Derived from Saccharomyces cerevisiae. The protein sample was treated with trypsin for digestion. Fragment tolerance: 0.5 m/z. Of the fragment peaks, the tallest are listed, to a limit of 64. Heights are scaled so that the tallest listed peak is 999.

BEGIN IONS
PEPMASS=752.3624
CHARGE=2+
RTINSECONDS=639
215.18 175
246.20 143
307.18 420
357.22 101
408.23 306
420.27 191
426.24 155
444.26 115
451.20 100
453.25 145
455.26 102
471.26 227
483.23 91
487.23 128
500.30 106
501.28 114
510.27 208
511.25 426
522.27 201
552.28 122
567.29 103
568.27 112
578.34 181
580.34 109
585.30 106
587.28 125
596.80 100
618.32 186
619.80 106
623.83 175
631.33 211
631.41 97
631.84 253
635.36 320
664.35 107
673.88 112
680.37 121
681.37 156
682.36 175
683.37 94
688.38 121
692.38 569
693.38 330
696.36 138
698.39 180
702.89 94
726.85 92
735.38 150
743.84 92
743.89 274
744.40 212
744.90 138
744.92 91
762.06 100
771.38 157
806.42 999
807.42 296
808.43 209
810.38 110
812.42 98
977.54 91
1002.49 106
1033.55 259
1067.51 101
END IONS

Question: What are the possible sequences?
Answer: ELNNGGINGGGTLC[Carbamidomethyl]K
Chance of being right: 0.99

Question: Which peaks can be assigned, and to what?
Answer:
y2: 307.18
y3: 420.27
y5: 578.34
y6: 635.36
y7: 692.38
y8: 806.42
y11: 1033.55
y13++: 631.33
b3: 357.22
b4: 471.26
b6: 585.30
b7: 698.39
b8: 812.42
y6-NH3: 618.32
b4-H2O: 453.25
b5-H2O: 510.27
b5-NH3: 511.25
b6-H2O: 567.29
b6-NH3: 568.27
b7-H2O: 680.37
b7-NH3: 681.37
b12-NH3: 1067.51
a2: 215.18
a5: 500.30
y7 iso1: 693.38
y8 iso1: 807.42

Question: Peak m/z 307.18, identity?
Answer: That's y2 at m/z 307.18, in other words the last 2 residues (CK), charge 1+.